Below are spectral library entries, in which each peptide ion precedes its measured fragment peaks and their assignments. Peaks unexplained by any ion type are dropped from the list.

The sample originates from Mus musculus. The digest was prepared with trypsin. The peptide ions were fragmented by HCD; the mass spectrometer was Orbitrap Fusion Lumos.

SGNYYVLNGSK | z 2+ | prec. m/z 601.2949
- 129.102  54 "y1-H2O"
- 136.076  24 "imm. Y"
- 145.061  33 "b2"
- 147.113  35 "y1"
- 259.104  62 "b3"
- 291.164  30 "y3"
- 405.211  24 "y4"
- 518.293  56 "y5"
- 617.360  100 "y6"
- 780.423  84 "y7"
- 943.493  55 "y8"
Confidence: 0.99

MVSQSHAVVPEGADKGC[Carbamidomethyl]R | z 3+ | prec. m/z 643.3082
- 175.119  12 "y1"
- 203.121  71 "a2"
- 231.117  23 "b2"
- 318.148  18 "b3"
- 371.172  11 "b7^2"
- 382.179  25 "y7^2"
- 392.173  13 "y3"
- 495.226  100 "y9^2"
- 520.268  32 "y4"
- 566.603  30 "y16^3"
- 637.633  13 "precursor-NH3^3"
- 698.343  17 "y13^2"
- 741.335  26 "b7"
- 763.353  27 "y7"
- 840.396  56 "b8"
- 849.406  35 "y16^2"
- 892.403  12 "y8"
- 939.476  38 "b9"
- 989.449  100 "y9"
- 1088.506  20 "y10"
- 1187.588  15 "y11"
Confidence: 0.99

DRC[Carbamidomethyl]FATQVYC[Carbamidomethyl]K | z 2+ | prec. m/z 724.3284
- 129.102  23 "y1-H2O"
- 130.085  16 "y1-NH3"
- 133.042  20 "imm. C(cam)"
- 136.075  41 "imm. Y"
- 147.112  38 "y1"
- 255.108  9 "b2-NH3"
- 272.139  8 "b2"
- 289.132  13 "y2-H2O"
- 290.115  14 "y2-NH3"
- 307.144  100 "y2"
- 324.099  14 "int(YC[Carbamidomethyl])"
- 431.189  11 "b7-H2O^2"
- 470.207  68 "y3"
- 489.726  11 "b8^2"
- 569.273  19 "y4"
- 650.270  16 "b5"
- 651.261  9 "b10^2"
- 666.807  37 "y10^2"
- 715.314  12 "precursor-H2O^2"
- 751.318  17 "b6"
- 879.375  67 "b7"
- 950.451  66 "a8"
- 978.448  97 "b8"
- 1113.515  38 "a9"
- 1141.511  79 "b9"
- 1176.505  25 "y9"
- 1301.537  18 "b10"
Confidence: 0.99